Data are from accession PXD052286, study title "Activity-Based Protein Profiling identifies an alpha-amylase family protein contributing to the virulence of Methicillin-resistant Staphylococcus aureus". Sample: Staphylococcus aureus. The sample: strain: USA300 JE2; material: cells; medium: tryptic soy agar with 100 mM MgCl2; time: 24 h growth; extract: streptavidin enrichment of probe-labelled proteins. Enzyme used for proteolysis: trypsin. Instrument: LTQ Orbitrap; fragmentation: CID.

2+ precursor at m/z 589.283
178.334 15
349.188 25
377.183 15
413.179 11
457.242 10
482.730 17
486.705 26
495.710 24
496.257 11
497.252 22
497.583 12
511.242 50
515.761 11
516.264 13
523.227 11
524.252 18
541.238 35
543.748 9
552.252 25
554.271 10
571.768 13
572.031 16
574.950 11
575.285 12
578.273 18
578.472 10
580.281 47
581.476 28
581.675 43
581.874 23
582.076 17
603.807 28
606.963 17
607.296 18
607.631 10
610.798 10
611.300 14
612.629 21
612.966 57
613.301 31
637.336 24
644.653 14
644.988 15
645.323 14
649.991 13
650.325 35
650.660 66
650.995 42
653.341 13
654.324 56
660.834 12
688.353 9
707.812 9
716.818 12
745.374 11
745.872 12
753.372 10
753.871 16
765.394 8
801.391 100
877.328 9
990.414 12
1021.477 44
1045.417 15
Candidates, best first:
#1 GVGYFLQQHE: 99%
Elemental formula: C54H76N14O16; Calculated monoisotopic mass: 1176.5564 Da; Matched intensity: 36%; Bond coverage: 7 of 9; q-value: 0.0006; Observed mass: 1176.551 Da
Explained peaks: [(801.391, "y6+"), (654.324, "y5+"), (511.242, "y8++"), (580.281, "parent-H2O++"), (1021.477, "y8+"), (541.238, "y4+"), (349.188, "a4+"), (637.336, "b6+"), (524.252, "b5+"), (482.730, "y7++"), (377.183, "b4+"), (516.264, "b9++ iso1"), (496.257, "a5+"), (523.227, "y4-H2O+"), (515.761, "b9++"), (413.179, "y3+"), (765.394, "b7+")]